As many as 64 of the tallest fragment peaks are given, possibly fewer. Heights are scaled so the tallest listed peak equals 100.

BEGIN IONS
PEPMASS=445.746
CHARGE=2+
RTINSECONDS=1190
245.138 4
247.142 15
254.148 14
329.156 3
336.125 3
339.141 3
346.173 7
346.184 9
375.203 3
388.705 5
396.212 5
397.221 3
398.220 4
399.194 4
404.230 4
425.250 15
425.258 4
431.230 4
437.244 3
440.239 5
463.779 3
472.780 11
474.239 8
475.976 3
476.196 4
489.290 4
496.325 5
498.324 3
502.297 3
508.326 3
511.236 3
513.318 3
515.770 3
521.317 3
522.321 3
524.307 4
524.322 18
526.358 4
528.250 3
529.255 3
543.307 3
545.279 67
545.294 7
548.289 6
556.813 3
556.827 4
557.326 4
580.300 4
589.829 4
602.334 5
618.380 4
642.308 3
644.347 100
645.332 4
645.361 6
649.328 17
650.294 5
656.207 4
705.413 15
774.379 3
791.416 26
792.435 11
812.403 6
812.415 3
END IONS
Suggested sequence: VFVAQNGR
Match probability: 0.99
Molecular formula: C39H63N13O11 | Calculated monoisotopic mass: 889.4770 Da | Explained intensity: 45% | Organism: Candidatus Lokiarchaeum | Observed mass: 889.477 Da | Residues the ladder does not order: N6-R8
Assignments:
m/z 346.18: y3
m/z 474.24: y4
m/z 545.28: y5
m/z 644.35: y6
m/z 791.42: y7
m/z 396.21: y7^2
m/z 247.14: b2
m/z 329.16: y3-NH3
m/z 528.25: y5-NH3

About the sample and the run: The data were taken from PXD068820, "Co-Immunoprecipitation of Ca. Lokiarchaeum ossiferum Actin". Origin (species): Candidatus Lokiarchaeum ossiferum. Conditions of this sample: material: formaldehyde-crosslinked cell lysate; treatment: anti-Lokiactin antibody pull-down; extract: immunoprecipitation, on-bead digest. The digestion used trypsin. What were the spectra measured on? timsTOF HT.